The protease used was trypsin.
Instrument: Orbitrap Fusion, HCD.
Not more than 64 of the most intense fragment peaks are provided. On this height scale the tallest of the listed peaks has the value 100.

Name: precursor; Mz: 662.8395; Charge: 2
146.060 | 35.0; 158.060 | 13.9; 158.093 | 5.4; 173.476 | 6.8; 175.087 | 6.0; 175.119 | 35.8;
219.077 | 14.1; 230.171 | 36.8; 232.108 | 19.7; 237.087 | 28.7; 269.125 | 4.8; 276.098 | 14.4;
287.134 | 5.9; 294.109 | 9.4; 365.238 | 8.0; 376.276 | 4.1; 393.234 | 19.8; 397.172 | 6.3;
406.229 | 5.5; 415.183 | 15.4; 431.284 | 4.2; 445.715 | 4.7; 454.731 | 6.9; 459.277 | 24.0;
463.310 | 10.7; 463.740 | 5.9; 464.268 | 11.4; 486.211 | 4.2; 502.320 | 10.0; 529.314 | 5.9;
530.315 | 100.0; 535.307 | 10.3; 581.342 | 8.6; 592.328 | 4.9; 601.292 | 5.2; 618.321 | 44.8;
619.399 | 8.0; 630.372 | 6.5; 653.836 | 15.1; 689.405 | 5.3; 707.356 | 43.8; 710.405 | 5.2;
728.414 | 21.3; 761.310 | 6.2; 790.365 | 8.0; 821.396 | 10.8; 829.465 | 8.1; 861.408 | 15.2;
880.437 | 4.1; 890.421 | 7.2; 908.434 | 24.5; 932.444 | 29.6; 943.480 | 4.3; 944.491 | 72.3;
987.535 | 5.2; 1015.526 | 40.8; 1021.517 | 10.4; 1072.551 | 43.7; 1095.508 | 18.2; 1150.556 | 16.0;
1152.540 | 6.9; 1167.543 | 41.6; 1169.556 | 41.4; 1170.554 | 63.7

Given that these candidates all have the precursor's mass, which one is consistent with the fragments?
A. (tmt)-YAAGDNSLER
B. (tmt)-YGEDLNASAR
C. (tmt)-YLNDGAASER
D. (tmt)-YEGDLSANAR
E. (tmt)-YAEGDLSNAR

Answer: A
For the b and y ions, the match counts are 14 for A, 4 for B, 5 for C, 4 for D and 6 for E.

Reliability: confident, 99%
Peaks accounted for: y1-17 158.093, y1 175.119, whole tag 230.171, y2-17 287.134, a1 365.238, b1 393.234, b2 464.268, b3 535.307, b4 592.328, y5-17 601.292, y5 618.321, precursor-18^2 653.836, b5 707.356, y7 790.365, b6 821.396, y8 861.408, a7 880.437, b7-18 890.421, b7 908.434, y9 932.444, b8 1021.517, b9 1150.556